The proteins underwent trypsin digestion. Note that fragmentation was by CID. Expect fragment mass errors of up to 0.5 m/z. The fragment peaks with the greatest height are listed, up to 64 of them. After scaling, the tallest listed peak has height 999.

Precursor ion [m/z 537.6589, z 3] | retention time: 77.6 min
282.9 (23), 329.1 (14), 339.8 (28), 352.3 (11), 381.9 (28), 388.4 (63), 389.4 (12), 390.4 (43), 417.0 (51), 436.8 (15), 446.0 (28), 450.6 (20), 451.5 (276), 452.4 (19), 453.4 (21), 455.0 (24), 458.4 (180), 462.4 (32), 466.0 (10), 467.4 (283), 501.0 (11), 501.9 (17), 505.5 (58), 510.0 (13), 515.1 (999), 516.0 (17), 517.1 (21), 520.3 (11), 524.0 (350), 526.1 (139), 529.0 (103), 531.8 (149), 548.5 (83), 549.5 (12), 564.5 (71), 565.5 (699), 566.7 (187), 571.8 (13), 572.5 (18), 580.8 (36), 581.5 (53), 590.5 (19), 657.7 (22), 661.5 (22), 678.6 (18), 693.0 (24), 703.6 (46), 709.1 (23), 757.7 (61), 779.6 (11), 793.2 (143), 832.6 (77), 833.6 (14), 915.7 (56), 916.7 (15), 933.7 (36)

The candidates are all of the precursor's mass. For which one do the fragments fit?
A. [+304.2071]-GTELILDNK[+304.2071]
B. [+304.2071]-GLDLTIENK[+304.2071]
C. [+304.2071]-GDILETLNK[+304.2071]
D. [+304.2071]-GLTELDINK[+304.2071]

C, [+304.2071]-GDILETLNK[+304.2071]. How many b and y ions does each candidate match? 6 for A, 6 for B, 12 for C and 8 for D.

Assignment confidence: 99%
Assignments:
515.1,b7-H2O++
565.5,y2
524.0,b7++
467.4,b6++
451.5,y1
458.4,b6-H2O++
531.8,prec-H2O+++
548.5,y2-NH3
832.6,b5
915.7,b6-H2O
417.0,b5++
703.6,b4
390.4,y4++
933.7,b6
339.8,y3++
455.0,y5++
661.5,y3-NH3
452.4,y1 iso1
916.7,b6-H2O iso1
833.6,b5 iso1
549.5,y2-NH3 iso1
779.6,y4